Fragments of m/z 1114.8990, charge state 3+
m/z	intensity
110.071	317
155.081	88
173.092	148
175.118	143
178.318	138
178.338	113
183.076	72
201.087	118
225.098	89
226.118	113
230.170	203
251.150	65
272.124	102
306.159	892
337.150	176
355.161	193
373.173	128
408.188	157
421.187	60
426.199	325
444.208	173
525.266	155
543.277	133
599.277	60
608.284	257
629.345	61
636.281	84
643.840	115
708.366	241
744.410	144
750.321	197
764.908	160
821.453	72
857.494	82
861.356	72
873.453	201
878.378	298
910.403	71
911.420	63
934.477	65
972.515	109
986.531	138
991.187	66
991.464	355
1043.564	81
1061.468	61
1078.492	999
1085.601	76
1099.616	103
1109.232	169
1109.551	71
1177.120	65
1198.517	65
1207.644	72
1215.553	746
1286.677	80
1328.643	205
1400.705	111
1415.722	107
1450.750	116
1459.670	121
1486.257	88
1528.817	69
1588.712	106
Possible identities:
* EAATAVEQEK[+229.1629]EILLEMIHSIQNSQDMR [secure, 99%]
PTMs: a TMT 6/10/11-plex tag on K10
Elemental formula: C138[13C]4H237N38[15N]O49S2
Theoretical neutral mass: 3341.6798 Da
Error: -1.4 ppm
Protein's organism: Homo sapiens
Precursor neutral mass: 3341.675 Da
Order taken from the database: E1-A2, E7-E9, S23-Q24
Peaks accounted for: 175.118: y1 | 306.159: y2 | 421.187: y3 | 636.281: y5 | 750.321: y6 | 878.378: y7 | 991.464: y8 | 1078.492: y9 | 1215.553: y10 | 608.284: y10^2 | 1328.643: y11 | 1459.670: y12 | 1588.712: y13 | 1207.644: y18^2 | 1400.705: y21^2 | 201.087: b2 | 272.124: b3 | 373.173: b4 | 444.208: b5 | 543.277: b6 | 1286.677: b10 | 643.840: b10^2 | 1415.722: b11 | 708.366: b11^2 | 1528.817: b12 | 764.908: b12^2 | 821.453: b13^2 | 861.356: y7-NH3 | 1061.468: y9-NH3 | 1198.517: y10-NH3 | 599.277: y10-H2O^2 | 183.076: b2-H2O | 355.161: b4-H2O | 426.199: b5-H2O | 525.266: b6-H2O | 911.420: b9-H2O | 173.092: a2 | 1109.232: parent-NH3^3 | 225.098: internal HS | 251.150: internal IH | 744.410: internal EQEK[+229.1629] | 110.071: Imm-H | 230.170: cleaved tag

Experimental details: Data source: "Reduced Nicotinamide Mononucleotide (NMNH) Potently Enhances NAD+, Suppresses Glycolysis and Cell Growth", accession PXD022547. Sample: Homo sapiens. Conditions of this sample: material: cultured cells. Proteins were subjected to digestion with trypsin. The spectra come from Orbitrap Fusion Lumos, and fragmentation was by HCD.